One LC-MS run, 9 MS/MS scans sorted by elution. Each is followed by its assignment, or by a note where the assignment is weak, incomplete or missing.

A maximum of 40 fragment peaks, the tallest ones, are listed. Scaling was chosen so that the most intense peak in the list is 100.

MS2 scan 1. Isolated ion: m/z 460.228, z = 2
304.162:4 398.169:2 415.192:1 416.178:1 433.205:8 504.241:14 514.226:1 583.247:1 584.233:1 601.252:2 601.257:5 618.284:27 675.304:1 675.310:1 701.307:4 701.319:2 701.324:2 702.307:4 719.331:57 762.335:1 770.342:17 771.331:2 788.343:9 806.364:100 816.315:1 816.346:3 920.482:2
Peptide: ISTNAEER
How sure: very high, 99%
Alternatives: none in contention
Peak identities:
304.162 y2
433.205 y3
504.241 y4
618.284 y5
719.331 y6
806.364 y7
415.192 y3-H2O
416.178 y3-NH3
601.257 y5-NH3
701.319 y6-H2O
702.307 y6-NH3

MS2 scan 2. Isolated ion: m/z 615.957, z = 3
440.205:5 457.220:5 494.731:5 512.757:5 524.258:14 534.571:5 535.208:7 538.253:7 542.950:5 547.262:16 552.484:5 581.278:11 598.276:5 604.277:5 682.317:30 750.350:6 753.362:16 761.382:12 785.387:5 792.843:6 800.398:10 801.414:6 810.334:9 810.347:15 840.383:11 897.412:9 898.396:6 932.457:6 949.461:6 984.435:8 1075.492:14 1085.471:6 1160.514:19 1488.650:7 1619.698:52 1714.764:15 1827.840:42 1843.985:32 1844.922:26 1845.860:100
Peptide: LIMHHETSGSATNYER
How sure: very high, 99%
Alternatives: none in contention
Peak identities:
581.278 y4
682.317 y5
753.362 y6
840.383 y7
897.412 y8
984.435 y9
1085.471 y10
1488.650 y13
1619.698 y14
810.347 y14++
761.382 b6
949.461 b8
547.262 b10++
440.205 y8-H2O++
1714.764 y15-H2O
494.731 b9-H2O++
1075.492 b10-H2O
538.253 b10-H2O++
1845.860 precursor
535.208 internal MHHE

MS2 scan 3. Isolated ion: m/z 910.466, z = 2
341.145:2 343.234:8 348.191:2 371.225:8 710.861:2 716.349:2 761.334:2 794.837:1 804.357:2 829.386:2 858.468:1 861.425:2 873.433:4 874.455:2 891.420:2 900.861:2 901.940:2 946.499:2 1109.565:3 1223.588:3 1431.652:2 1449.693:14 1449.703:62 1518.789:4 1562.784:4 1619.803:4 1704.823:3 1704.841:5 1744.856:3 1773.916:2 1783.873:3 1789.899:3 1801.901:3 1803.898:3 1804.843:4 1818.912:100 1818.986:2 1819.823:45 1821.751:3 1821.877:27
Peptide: ISGIPENYSVNGAAVNSK
How sure: high, 90%
Alternatives: none in contention
Peak identities:
348.191 y3
946.499 y10
1109.565 y11
1223.588 y12
1449.693 y14
1562.784 y15
1619.803 y16
371.225 b4
716.349 y14-H2O++
343.234 a4
901.940 precursor-NH3++

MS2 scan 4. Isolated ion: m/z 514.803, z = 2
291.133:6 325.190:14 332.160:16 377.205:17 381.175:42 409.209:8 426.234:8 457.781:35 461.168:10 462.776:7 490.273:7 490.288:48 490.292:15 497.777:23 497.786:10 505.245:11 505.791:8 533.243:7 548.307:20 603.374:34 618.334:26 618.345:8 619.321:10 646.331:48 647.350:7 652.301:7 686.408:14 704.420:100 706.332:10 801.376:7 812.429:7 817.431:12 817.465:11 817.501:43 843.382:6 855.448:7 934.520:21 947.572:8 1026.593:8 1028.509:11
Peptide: NPITLLTEK
How sure: very high, 99%
Alternatives: none in contention
Peak identities:
377.205 y3
490.288 y4
603.374 y5
704.420 y6
817.501 y7
457.781 y8++
325.190 b3
426.234 b4
686.408 y6-H2O
409.209 b4-NH3
505.791 precursor-H2O++

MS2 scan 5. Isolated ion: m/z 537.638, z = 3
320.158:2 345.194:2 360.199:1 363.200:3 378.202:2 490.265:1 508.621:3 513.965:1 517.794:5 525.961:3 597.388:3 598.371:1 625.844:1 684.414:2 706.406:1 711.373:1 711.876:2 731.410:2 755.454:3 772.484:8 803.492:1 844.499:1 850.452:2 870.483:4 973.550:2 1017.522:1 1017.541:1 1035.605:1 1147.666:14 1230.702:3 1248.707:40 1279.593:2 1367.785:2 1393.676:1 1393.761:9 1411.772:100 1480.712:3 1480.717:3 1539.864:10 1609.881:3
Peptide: AKYTLFDASGRLLR
How sure: high, 90%
Alternatives: none in contention
Peak identities:
772.484 y7
517.794 y9++
1147.666 y10
1248.707 y11
1411.772 y12
1539.864 y13
363.200 b3
597.388 y5-NH3
684.414 y6-NH3
755.454 y7-NH3
870.483 y8-NH3
1017.541 y9-NH3
1230.702 y11-H2O
1393.761 y12-H2O
345.194 b3-H2O
706.406 b6-H2O
378.202 internal YTL

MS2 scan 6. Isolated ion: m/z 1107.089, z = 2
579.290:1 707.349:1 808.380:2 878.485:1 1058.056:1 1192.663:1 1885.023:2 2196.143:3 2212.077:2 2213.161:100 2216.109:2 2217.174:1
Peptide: VNDHLQTNVSNIYAIGDVIK
How sure: high, 90%
Alternatives: none in contention
Peak identities:
1192.663 y11
1885.023 y17
579.290 b5
707.349 b6
2213.161 precursor

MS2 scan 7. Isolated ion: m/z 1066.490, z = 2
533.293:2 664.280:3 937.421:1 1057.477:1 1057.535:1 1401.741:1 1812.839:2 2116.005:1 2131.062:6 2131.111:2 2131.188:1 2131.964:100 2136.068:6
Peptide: GFDGFYHLMDLTSDVSEAK
How sure: low, 60%
Alternatives: anything else [low, 40%]
Peak identities:
533.293 y5
1812.839 y16
937.421 b8
1057.477 precursor-H2O++
2131.964 precursor

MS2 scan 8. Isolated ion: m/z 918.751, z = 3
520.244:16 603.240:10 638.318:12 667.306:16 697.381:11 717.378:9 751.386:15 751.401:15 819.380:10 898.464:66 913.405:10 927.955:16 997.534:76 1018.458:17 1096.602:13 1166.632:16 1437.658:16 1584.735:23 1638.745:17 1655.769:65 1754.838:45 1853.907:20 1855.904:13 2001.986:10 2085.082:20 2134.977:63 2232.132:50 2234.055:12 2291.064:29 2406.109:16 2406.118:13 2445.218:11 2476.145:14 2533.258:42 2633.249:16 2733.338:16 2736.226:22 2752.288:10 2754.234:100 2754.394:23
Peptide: YDANGVVTFDTQDTGFVHSSYGM(+15.99)VK
How sure: low, 60%
Alternatives: anything else [low, 40%]
Peak identities:
1018.458 y18++
2134.977 y19
2234.055 y20
2291.064 y21
2476.145 y23
603.240 b6-NH3
2754.234 precursor

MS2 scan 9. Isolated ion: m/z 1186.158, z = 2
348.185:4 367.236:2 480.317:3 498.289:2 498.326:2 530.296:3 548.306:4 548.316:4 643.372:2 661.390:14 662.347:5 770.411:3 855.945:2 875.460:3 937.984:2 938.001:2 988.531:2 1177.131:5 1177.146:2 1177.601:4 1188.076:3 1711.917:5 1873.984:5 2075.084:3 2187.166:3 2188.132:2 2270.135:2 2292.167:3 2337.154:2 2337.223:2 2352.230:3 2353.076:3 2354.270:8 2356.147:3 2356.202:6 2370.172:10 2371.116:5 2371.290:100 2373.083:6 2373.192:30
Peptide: IAISLYPNPVSDILNVTNVSNK
How sure: high, 90%
Alternatives: none in contention
Peak identities:
348.185 y3
662.347 y6
875.460 y8
988.531 y9
855.945 y16++
1873.984 y17
2187.166 y20
498.326 b5
661.390 b6
367.236 b4-H2O
480.317 b5-H2O
643.372 b6-H2O
1177.146 precursor-H2O++
2371.290 precursor

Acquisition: Species sampled: Chryseobacterium nematophagum. Sample conditions: material: culture supernatant (secreted proteins); genotype: wild type; time: overnight culture; extract: TCA precipitation. Protease: trypsin. Data were collected on timsTOF HT.